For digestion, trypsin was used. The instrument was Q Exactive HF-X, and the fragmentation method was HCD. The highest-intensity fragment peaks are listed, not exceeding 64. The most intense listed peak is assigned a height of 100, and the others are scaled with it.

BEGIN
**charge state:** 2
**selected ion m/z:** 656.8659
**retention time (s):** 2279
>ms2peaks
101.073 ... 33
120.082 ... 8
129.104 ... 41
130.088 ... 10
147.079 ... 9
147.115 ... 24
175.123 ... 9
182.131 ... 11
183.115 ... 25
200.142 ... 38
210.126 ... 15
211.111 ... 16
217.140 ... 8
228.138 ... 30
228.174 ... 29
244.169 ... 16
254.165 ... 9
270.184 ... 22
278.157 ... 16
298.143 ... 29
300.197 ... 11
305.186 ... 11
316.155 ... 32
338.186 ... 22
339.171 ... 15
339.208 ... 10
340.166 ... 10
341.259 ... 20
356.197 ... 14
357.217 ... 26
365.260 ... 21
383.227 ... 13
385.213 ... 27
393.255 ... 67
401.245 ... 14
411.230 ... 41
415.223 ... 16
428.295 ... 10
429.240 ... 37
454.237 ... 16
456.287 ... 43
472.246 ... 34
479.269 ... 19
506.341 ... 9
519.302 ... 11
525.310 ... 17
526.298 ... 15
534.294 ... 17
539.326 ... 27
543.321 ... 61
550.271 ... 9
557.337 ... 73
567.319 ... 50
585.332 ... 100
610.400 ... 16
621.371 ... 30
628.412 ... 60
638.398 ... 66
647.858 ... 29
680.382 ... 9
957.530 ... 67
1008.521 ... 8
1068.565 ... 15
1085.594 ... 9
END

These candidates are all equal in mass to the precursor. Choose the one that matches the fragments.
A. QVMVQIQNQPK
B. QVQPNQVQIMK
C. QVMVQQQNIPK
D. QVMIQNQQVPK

B, namely QVQPNQVQIMK. Count the b and y ions that match: 4 for A, 8 for B, 4 for C and 4 for D.

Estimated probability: 0.99
Interpreted peaks:
101.073,a1
129.104,y1-H2O
130.088,y1-NH3
147.115,y1
200.142,a2
210.126,b2-H2O
211.111,b2-NH3
228.138,b2
278.157,y2
338.186,b3-H2O
339.171,b3-NH3
340.166,internal QPN
356.197,b3
479.269,y8 2+
519.302,y4
550.271,b5-NH3
647.858,prec-H2O 2+
680.382,internal PNQVQI
957.530,y8
1068.565,y9-NH3
1085.594,y9